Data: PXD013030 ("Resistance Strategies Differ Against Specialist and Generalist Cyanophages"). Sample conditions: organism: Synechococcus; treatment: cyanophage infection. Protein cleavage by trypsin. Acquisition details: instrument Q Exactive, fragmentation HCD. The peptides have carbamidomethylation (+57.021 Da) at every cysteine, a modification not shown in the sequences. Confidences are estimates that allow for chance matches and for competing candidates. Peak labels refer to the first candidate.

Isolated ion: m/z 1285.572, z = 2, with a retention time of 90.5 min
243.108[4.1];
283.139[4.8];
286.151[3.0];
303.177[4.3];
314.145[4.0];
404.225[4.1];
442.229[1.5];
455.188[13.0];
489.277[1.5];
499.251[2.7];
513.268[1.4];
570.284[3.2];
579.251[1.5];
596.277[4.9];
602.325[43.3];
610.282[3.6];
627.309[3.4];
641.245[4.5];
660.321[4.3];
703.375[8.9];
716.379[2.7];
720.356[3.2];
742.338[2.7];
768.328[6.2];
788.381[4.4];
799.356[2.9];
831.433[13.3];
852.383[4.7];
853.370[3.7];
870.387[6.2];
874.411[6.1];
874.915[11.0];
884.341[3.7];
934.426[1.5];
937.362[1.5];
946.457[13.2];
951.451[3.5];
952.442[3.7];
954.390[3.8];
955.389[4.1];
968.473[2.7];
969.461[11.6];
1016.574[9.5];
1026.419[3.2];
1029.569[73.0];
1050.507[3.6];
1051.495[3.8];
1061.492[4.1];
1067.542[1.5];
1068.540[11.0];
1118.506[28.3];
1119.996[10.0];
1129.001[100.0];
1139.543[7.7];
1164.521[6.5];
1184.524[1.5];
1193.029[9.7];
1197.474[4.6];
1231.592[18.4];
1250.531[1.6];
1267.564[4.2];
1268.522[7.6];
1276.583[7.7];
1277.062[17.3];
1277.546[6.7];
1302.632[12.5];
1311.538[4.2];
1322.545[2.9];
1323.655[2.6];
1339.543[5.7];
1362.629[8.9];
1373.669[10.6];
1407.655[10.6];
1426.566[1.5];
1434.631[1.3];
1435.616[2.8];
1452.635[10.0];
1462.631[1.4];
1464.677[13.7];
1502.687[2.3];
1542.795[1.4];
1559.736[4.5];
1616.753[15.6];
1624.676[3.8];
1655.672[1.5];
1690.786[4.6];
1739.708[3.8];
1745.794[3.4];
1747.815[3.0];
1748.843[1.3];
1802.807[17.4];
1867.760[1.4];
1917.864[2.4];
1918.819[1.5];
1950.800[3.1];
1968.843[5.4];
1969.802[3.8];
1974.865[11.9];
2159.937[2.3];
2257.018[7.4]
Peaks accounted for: 303.18 is y(2)+ | 404.23 is y(3)+ | 602.33 is y(5)+ | 703.38 is y(6)+ | 831.43 is y(7)+ | 946.46 is y(8)+ | 1061.49 is y(9)+ | 1118.51 is y(10)+ | 1231.59 is y(11)+ | 1302.63 is y(12)+ | 1373.67 is y(13)+ | 1502.69 is y(14)+ | 1559.74 is y(15)+ | 1616.75 is y(16)+ | 1745.79 is y(17)+ | 1802.81 is y(18)+ | 1917.86 is y(19)+ | 1974.87 is y(20)+ | 2159.94 is y(22)+ | 2257.02 is y(23)+ | 1129.00 is y(23)++ | 1164.52 is y(24)++ | 1193.03 is y(25)++ | 243.11 is b(3)+ | 314.15 is b(4)+ | 596.28 is b(7)+ | 768.33 is b(9)+ | 954.39 is b(11)+ | 1197.47 is b(14)+ | 1268.52 is b(15)+ | 1339.54 is b(16)+ | 1452.64 is b(17)+ | 1624.68 is b(19)+ | 1739.71 is b(20)+ | 1867.76 is b(21)+ | 286.15 is y(2)-NH3+ | 1120.00 is y(23)-H2O++ | 1184.52 is y(25)-NH3++ | 579.25 is b(7)-NH3+ | 937.36 is b(11)-NH3+ | 1434.63 is b(17)-H2O+ | 1435.62 is b(17)-NH3+ | 1950.80 is b(22)-H2O+ | 1277.06 is precursor-NH3++ | 283.14 is int(PGQ) | 455.19 is int(PGQGD) | 955.39 is b(11)+ 13C
Best candidate: GQGAPGQGDGEGGEAALGDDQTPTTQR
Confidence: very high, 99%
Close rivals: none found
Mods: none
Calculated monoisotopic mass: 2569.1277 Da
Bond coverage: 22 of 26
Precursor neutral mass: 2569.129 Da